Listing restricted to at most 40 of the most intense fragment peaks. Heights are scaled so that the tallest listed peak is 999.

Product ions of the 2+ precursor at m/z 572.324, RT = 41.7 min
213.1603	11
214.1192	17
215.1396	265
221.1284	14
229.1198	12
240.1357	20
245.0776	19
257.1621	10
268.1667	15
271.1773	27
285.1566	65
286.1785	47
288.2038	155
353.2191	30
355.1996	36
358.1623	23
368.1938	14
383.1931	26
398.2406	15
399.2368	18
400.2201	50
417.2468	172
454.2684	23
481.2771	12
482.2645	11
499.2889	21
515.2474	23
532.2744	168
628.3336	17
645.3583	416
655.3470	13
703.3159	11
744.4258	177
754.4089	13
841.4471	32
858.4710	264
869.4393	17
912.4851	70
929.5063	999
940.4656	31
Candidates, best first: {"TIANVIDEIR": "confident"}
Modifications: none
Elemental formula: C49H86N14O17
Bond coverage: 7 of 9
Neutral mass: 1142.633 Da
Order not fixed by the main ion series: T1-I2, I9-R10
Ion assignments:
929.5063	y8
645.3583	y5
215.1396	b2
858.4710	y7
744.4258	y6
417.2468	y3
532.2744	y4
288.2038	y2
912.4851	y8-NH3
285.1566	internal ANV
400.2201	b4
286.1785	b3
841.4471	y7-NH3
271.1773	y2-NH3
383.1931	b4-NH3
515.2474	y4-NH3
358.1623	internal IDE
499.2889	b5
245.0776	internal DE
399.2368	y3-H2O
214.1192	internal NV
628.3336	y5-NH3
268.1667	b3-H2O
398.2406	internal IANV
481.2771	b5-H2O
229.1198	internal ID
482.2645	b5-NH3
213.1603	internal VI

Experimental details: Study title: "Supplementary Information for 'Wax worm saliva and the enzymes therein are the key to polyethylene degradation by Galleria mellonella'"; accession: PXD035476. The sample was obtained from Galleria mellonella. Digestion enzyme: trypsin. For these measurements the instrument was Q Exactive HF.